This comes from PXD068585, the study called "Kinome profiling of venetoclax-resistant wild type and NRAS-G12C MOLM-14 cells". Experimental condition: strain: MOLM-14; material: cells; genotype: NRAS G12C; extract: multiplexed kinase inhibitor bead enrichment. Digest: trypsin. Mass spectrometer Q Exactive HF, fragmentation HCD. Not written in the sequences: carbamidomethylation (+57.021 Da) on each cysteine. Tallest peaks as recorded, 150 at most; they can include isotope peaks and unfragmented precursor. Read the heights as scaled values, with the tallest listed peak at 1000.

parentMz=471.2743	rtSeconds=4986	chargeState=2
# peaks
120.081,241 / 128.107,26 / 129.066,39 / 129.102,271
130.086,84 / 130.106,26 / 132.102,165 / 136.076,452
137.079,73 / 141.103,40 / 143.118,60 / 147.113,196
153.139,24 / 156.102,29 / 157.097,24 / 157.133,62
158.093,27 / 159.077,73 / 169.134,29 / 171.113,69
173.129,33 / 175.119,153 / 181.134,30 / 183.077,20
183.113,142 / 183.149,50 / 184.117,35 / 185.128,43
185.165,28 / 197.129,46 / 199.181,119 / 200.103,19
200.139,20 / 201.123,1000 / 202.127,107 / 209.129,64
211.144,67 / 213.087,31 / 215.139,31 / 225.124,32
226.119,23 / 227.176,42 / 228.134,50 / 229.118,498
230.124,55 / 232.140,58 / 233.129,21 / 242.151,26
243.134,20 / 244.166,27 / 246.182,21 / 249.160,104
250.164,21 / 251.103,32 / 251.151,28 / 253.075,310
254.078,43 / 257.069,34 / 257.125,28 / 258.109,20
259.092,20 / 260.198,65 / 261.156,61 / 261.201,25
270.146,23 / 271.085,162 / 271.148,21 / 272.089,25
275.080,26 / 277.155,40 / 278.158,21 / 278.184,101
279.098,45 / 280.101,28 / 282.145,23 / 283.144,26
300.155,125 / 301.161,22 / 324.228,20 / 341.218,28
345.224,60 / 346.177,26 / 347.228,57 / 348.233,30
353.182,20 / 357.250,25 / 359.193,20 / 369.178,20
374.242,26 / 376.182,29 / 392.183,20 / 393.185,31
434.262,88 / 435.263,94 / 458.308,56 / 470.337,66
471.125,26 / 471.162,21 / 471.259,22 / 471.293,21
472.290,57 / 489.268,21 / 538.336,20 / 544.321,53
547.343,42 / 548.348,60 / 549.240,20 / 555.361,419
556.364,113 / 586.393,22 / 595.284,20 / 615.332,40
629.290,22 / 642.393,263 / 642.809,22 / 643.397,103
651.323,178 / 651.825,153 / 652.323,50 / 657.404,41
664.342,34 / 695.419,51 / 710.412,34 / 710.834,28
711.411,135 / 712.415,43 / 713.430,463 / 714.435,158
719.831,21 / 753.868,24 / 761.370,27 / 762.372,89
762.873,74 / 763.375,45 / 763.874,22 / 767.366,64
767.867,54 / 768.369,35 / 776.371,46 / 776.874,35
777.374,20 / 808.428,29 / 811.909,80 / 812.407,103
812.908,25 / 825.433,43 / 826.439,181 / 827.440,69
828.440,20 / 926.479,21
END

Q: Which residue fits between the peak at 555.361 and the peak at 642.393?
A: Here the gap is 87.032, a match for serine (S) with its residue mass of 87.032.

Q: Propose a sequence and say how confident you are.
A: DLASPLIGR, probability 99%

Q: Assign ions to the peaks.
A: a2 at 201.123, b2 at 229.118, y7 at 713.430, y5 at 555.361, y6 at 642.393, y7 iso1 at 714.435, y1 at 175.119, b3 at 300.155, y5 iso1 at 556.364, a2 iso1 at 202.127, y6 iso1 at 643.397, y5^2 at 278.184, y3 at 345.224, y2 at 232.140, y4 at 458.308, b2 iso1 at 230.124, y7-18 at 695.419, b7 at 710.412, y1-17 at 158.093, b3-18 at 282.145, b3 iso1 at 301.161, y5-17 at 538.336, b4-18 at 369.178, PLI internal at 324.228
Probably mixed in: LDYLSSLK, charge 2, m/z 469.76; its peaks: y1 at 147.113, y2 at 260.198, y3 at 347.228, b3 at 392.183, y4 at 434.262, y5 at 547.343, y7 at 825.433